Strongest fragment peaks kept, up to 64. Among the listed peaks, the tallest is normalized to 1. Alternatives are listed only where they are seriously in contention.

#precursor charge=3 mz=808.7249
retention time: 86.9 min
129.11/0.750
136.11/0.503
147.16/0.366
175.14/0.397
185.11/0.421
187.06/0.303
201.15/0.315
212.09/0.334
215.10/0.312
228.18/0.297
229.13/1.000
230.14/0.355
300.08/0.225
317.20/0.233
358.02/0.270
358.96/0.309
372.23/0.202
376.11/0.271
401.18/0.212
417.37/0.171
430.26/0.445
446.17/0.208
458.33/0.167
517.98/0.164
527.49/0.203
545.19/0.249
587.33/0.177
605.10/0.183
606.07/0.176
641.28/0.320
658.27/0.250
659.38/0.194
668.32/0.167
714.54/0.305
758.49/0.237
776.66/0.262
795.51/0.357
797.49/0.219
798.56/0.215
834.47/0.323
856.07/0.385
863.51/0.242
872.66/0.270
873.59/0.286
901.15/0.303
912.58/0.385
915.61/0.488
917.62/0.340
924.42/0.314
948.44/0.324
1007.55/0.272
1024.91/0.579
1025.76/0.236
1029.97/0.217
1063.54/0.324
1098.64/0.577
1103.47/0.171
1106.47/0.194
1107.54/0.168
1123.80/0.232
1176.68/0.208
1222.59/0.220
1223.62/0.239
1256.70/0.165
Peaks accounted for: y1 (147.16); y3 (317.20); y4 (430.26); y7 (795.51); y11 (1223.62); y13 2+ (714.54); y16 2+ (873.59); y19 2+ (1024.91); y20 2+ (1098.64); b2 (229.13); b3 (376.11); y1-H2O (129.11); b2-NH3 (212.09); b4-NH3 (446.17); a2 (201.15); y8 or y17 2+ (924.42)
Call: NNFSDTGNFGFGIQ(+0.98)EHIDLGIK (tentative, 50%); alternatively NNFSDTGNFGFGIQEHIDLGIK as its M+1 isotope (speculative, 20%); alternatively NNFSDTGN(+0.98)FGFGIQEHIDLGIK (speculative, 15%)
Protein: Large ribosomal subunit protein uL5 (Rpl11, Q9CXW4)
Position in protein: 97-118
Species: Mus musculus

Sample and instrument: The digesting enzyme was trypsin. Precursors were fragmented using HCD; instrument: Orbitrap Fusion. MS2 resolution: low (0.5 m/z tolerance).